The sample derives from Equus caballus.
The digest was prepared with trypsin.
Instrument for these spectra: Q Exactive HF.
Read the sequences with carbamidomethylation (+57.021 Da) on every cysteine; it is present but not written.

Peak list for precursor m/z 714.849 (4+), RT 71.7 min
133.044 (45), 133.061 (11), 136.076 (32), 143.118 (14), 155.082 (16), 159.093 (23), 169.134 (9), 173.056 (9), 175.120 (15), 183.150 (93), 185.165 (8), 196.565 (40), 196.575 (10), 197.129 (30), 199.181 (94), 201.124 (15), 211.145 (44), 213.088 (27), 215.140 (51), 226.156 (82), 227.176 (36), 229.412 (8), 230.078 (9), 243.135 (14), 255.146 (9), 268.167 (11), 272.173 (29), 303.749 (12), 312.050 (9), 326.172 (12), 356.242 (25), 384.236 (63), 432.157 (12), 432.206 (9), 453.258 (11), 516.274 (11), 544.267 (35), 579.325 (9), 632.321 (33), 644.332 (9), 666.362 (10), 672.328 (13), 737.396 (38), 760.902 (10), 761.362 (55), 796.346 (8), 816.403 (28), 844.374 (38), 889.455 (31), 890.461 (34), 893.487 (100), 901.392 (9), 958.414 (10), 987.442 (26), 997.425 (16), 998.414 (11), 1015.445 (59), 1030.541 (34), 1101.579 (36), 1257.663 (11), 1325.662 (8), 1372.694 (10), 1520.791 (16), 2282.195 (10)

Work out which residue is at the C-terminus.
Arginine [R].

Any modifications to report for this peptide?
Negative.

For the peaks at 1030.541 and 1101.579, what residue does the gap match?
A difference of 71.038 is observed; it matches alanine (A), residue mass 71.037.

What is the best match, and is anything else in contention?
RGGICQGDGGGPLVCDGVAHGVASFSLGR, near certain

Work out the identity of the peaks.
133.044: imm. C(cam), 175.120: y1, 230.078: int. GDG, 268.167: int. GPL, 356.242: a4, 384.236: b4, 432.157: int. VCDG, 516.274: a5, 544.267: b5, 579.325: y5, 644.332: a6, 666.362: y6, 672.328: b6, 737.396: y7, 816.403: y16 2+, 844.374: b8, 893.487: y9, 901.392: b9, 958.414: b10, 987.442: a11, 997.425: b11-H2O, 998.414: b11-NH3, 1015.445: b11, 1030.541: y10, 1101.579: y11, 1257.663: y13, 1372.694: y14

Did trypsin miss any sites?
Cleavage was missed after R1, for a total of 1.